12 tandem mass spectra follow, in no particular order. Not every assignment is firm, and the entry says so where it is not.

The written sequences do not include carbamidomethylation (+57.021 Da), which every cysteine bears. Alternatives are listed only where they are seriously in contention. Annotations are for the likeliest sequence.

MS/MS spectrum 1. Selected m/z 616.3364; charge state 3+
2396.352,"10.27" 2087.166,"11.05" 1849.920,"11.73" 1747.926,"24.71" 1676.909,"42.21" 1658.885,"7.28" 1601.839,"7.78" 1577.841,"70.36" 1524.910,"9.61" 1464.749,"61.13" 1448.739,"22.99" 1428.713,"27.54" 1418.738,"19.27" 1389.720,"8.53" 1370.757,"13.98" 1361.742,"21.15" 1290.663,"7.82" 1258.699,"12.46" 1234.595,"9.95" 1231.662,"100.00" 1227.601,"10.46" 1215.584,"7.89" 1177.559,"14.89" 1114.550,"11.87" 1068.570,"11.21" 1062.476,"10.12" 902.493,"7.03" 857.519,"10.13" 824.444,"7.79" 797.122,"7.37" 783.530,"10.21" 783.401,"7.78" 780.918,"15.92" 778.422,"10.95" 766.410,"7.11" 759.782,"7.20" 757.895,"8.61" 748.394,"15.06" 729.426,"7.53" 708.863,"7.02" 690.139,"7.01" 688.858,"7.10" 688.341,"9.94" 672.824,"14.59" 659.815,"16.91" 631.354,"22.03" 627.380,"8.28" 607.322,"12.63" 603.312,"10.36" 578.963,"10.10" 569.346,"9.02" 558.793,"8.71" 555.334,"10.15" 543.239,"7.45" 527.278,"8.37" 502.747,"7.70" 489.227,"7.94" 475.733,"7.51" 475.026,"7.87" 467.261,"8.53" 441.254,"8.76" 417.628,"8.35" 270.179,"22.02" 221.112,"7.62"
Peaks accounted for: nothing assigned
Proposed sequence: no reliable match

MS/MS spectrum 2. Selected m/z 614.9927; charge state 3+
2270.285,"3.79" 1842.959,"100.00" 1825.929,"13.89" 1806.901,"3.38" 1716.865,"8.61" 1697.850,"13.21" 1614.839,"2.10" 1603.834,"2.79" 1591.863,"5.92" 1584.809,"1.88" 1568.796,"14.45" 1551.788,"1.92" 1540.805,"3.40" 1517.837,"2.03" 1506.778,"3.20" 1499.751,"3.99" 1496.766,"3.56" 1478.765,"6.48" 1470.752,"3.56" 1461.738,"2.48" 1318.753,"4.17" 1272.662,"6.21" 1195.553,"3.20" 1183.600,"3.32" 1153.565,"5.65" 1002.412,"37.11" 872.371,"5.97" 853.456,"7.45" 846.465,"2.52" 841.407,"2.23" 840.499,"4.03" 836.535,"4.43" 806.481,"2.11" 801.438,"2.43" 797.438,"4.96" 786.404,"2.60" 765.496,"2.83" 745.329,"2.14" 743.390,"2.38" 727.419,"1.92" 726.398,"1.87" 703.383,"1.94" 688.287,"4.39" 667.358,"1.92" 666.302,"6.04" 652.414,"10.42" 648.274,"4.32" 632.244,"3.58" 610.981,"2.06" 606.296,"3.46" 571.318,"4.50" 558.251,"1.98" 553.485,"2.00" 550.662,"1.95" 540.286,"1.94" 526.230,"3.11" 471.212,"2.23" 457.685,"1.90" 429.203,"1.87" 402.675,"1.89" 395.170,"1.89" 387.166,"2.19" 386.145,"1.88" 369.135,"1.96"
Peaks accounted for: nothing assigned
Proposed sequence: unidentified

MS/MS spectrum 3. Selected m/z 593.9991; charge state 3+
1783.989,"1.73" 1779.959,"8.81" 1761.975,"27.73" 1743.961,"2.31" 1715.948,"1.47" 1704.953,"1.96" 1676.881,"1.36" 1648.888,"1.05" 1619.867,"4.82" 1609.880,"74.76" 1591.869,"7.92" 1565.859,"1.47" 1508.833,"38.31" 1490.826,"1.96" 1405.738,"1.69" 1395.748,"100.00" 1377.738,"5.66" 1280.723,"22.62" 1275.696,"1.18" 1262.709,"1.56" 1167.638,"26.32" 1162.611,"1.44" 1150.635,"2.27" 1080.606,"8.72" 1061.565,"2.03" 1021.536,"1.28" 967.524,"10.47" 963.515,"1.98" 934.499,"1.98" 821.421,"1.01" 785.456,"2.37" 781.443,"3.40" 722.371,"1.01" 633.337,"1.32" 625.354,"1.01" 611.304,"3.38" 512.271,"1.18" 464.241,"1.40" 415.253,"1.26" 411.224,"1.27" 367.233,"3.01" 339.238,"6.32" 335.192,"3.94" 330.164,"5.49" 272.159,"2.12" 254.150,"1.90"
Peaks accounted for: nothing assigned
Proposed sequence: unassigned

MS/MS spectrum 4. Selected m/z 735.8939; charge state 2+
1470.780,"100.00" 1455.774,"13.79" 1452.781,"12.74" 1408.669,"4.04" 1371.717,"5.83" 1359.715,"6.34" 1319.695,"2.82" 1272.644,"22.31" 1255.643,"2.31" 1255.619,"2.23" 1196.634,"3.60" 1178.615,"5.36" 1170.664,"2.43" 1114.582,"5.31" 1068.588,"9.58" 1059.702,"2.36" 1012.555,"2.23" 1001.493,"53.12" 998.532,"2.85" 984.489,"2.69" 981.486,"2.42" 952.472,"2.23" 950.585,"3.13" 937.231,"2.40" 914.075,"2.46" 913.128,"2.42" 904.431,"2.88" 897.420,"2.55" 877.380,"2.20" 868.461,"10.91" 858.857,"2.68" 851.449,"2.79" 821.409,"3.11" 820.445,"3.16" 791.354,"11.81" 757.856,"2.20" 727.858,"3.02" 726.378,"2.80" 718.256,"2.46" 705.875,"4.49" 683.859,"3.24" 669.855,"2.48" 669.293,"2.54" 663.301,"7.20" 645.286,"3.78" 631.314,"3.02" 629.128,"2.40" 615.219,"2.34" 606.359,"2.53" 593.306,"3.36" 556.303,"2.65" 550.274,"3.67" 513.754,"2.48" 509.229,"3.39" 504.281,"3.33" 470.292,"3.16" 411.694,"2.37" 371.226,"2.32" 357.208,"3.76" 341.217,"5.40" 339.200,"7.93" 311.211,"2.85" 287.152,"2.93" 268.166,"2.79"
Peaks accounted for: nothing assigned
Proposed sequence: no confident match

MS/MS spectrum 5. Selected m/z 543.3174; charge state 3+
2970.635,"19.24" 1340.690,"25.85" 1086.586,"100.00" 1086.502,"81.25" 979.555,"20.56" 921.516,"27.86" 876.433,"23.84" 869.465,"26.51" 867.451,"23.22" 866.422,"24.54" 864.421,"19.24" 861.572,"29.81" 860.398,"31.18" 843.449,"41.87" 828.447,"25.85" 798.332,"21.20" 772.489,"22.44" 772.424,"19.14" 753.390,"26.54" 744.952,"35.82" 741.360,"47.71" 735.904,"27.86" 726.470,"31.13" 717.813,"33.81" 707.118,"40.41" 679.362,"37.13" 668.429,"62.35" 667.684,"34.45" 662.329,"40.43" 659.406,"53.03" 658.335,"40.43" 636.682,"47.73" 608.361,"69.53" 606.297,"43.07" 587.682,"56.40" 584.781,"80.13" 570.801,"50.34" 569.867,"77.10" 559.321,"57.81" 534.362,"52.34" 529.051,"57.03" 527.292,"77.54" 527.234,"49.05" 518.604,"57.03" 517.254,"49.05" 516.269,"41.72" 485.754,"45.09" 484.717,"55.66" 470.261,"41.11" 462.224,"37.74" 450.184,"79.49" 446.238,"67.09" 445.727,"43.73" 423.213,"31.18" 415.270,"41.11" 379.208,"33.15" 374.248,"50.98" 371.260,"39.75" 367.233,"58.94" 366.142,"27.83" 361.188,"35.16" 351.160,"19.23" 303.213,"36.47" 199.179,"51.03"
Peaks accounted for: nothing assigned
Proposed sequence: no reliable match

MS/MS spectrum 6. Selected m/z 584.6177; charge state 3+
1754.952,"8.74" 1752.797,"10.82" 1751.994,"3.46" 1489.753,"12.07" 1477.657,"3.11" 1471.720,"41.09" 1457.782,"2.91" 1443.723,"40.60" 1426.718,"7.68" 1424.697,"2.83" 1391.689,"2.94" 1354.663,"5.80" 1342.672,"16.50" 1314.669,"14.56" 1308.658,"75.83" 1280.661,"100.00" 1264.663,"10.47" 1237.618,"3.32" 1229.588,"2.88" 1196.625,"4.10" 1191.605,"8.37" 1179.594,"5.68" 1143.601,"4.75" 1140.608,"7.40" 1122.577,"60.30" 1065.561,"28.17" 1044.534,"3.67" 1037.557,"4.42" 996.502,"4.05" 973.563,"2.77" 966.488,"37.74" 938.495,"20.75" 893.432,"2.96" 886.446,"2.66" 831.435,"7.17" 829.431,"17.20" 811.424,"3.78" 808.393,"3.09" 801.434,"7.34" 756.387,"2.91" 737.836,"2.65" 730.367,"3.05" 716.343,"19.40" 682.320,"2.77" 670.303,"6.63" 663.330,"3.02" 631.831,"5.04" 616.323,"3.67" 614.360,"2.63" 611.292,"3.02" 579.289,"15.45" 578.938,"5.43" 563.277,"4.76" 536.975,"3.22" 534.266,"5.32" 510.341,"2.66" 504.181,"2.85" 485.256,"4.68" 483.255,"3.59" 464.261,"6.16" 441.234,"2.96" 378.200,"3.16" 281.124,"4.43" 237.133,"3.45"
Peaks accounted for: nothing assigned
Proposed sequence: unknown

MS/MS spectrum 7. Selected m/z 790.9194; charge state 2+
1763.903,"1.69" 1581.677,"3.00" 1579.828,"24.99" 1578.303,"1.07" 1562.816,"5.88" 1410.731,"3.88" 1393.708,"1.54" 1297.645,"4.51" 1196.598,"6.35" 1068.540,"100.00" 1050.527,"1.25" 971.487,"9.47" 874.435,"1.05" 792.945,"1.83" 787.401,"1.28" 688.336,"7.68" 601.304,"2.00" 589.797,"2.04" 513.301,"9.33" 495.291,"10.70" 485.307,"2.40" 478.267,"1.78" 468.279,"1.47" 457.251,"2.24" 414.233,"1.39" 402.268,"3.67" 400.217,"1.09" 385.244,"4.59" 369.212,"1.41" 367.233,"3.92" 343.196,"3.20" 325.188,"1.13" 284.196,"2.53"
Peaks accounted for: nothing assigned
Proposed sequence: not identified

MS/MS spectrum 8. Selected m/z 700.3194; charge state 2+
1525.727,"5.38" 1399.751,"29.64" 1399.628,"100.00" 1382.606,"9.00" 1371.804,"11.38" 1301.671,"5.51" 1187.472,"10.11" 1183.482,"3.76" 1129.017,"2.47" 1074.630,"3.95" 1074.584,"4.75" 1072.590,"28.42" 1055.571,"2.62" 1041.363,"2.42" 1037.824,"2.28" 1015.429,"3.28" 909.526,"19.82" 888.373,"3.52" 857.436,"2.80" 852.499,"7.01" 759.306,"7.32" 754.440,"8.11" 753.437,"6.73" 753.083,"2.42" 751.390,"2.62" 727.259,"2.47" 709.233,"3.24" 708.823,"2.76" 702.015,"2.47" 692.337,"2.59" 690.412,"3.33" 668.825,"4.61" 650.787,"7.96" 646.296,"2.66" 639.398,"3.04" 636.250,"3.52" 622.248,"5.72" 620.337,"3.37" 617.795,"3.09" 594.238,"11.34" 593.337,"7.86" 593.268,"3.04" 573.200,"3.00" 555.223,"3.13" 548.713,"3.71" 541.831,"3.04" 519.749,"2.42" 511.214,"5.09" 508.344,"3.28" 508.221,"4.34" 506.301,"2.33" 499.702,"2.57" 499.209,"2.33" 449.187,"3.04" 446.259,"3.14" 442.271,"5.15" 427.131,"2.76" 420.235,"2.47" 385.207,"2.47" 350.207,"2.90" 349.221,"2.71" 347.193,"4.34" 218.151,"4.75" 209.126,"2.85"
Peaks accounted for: nothing assigned
Proposed sequence: not identified

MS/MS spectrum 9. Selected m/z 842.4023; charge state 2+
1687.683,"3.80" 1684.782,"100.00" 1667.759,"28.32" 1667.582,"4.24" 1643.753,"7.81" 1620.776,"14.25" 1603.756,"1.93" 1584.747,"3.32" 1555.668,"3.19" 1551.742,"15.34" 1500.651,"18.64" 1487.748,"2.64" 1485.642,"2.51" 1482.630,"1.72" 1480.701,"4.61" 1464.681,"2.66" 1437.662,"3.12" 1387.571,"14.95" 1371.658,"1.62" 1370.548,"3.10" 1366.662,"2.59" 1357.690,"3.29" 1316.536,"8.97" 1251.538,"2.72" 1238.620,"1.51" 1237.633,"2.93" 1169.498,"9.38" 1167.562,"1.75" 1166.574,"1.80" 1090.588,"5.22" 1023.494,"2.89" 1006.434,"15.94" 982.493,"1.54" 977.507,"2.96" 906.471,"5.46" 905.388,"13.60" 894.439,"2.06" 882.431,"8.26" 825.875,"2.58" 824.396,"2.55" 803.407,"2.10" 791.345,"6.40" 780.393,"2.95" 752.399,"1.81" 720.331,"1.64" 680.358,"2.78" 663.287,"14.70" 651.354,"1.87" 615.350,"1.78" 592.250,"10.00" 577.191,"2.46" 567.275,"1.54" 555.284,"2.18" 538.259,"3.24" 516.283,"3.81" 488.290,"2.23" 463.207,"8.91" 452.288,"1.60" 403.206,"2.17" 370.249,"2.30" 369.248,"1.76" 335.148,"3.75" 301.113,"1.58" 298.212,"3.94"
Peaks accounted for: nothing assigned
Proposed sequence: no peptide assigned

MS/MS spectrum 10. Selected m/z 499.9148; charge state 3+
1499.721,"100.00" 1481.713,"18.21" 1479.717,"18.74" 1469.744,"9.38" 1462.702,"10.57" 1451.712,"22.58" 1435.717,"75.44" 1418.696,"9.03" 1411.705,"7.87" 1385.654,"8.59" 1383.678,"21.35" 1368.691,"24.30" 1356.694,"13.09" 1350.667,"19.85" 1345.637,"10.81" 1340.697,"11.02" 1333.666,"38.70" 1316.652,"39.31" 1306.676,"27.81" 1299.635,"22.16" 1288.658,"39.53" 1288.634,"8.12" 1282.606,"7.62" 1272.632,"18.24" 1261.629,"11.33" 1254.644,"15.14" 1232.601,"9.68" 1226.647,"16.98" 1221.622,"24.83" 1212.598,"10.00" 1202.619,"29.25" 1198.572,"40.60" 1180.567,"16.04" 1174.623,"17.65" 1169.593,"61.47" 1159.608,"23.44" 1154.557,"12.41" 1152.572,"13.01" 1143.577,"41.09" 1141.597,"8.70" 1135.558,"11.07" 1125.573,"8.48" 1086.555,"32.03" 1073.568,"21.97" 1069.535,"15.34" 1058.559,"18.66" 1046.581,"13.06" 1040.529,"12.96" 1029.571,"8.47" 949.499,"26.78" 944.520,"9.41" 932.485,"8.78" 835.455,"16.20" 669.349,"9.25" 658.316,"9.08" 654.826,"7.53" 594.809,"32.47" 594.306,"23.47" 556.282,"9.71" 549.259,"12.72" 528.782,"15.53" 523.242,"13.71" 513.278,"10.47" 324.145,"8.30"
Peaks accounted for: nothing assigned
Proposed sequence: unassigned

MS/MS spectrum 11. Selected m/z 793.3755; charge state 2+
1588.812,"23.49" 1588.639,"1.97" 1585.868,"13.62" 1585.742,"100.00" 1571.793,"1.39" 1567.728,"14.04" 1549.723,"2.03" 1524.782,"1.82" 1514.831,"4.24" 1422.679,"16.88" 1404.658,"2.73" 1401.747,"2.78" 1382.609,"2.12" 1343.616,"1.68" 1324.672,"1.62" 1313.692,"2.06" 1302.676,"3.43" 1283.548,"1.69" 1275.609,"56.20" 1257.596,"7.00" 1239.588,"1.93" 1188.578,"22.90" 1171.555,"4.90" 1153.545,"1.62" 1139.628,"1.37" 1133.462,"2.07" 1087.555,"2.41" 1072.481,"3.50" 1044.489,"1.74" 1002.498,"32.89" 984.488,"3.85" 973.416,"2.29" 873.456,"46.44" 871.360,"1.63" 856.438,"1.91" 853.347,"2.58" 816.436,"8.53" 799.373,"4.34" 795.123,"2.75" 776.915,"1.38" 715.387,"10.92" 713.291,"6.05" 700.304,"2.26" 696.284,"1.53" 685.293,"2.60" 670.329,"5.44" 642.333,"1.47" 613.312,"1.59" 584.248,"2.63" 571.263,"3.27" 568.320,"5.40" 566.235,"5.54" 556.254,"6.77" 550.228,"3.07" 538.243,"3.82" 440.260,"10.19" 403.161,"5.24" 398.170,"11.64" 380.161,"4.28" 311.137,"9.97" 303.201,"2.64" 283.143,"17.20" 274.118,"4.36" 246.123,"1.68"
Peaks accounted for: nothing assigned
Proposed sequence: no confident match

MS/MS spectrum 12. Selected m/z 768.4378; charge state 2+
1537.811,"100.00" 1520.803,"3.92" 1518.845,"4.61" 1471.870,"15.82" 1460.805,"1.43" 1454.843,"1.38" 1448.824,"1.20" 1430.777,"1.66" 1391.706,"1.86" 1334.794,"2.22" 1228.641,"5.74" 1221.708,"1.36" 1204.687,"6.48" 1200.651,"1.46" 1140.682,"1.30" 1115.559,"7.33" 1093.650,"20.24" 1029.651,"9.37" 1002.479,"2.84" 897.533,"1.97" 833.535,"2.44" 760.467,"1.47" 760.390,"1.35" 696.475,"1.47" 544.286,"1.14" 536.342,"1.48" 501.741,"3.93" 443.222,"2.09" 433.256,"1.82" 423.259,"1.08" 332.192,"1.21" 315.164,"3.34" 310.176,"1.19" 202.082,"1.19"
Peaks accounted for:
m/z 332.192: y3+ +QGK
m/z 1221.708: y11+
m/z 1334.794: y12+ +L
m/z 1448.824: y13+ +N
m/z 202.082: b2+ +SN
m/z 315.164: b3+ +L
m/z 1204.687: b11+
Proposed sequence: SNLYTAVKTLLQGK
Conf.: 50%
Could also be: -

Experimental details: The specimen is from Mus musculus. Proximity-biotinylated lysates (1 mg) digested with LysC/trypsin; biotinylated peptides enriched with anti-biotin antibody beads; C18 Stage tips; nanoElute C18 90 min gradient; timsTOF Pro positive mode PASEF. Proteins were proteolysed with trypsin. Measurements were performed with timsTOF Pro as the instrument. Note that fragments of known charge are reported as if singly charged.